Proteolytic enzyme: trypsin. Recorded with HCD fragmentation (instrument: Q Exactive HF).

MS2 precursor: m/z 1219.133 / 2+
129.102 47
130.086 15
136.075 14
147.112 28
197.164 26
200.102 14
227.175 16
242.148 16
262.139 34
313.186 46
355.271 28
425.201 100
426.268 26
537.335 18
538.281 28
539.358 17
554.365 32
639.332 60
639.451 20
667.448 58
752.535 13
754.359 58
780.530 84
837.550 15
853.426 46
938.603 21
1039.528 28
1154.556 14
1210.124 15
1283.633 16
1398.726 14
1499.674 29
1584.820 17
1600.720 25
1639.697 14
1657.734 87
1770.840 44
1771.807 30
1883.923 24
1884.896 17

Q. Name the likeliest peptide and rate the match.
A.
- KLLAQLLGTSEEDSVVDTIYDK	near certain

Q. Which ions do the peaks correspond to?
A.
129.10  y1-H2O+
130.09  y1-NH3+
136.08  immonium Y
147.11  y1+
200.10  int AQ
227.18  int LL
242.15  int QL
262.14  y2+
313.19  int LAQ
355.27  b3+
425.20  y3+
426.27  int LLAQ
537.34  b5-NH3+
538.28  y4+
554.37  b5+
639.33  y5+
639.45  a6+
667.45  b6+
752.54  a7+
754.36  y6+
780.53  b7+
837.55  b8+
853.43  y7+
938.60  b9+
1039.53  y9+
1154.56  y10+
1210.12  p-H2O++
1398.73  b13+
1499.67  y13+
1600.72  y14+
1657.73  y15+
1770.84  y16+
1883.92  y17+